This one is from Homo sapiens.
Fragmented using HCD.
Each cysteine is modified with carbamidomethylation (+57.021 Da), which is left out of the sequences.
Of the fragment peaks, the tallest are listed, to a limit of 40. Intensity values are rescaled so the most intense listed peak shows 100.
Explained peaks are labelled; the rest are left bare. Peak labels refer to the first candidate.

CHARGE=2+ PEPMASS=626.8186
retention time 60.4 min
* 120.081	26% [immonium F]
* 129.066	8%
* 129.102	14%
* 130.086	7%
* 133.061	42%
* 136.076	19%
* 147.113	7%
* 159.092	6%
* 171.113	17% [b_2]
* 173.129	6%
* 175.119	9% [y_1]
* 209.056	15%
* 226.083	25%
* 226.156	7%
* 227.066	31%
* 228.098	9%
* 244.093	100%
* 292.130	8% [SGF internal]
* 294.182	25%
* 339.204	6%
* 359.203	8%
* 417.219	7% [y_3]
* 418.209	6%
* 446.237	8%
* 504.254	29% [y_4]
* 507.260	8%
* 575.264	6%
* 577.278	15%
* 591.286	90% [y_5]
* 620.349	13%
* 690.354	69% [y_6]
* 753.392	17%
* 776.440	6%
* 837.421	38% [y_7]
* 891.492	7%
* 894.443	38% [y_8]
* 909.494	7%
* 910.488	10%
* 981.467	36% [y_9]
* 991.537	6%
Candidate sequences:
1) LGTSGFVSSNQR	0.99
Mass error: +1.5 ppm
Share of listed intensity explained: 45%
Bond coverage: 9 of 11
Source protein: Protein Smaug homolog 1 (SAMD4A, Q9UPU9)
Residues: 614-625
Measured neutral mass: 1251.623 Da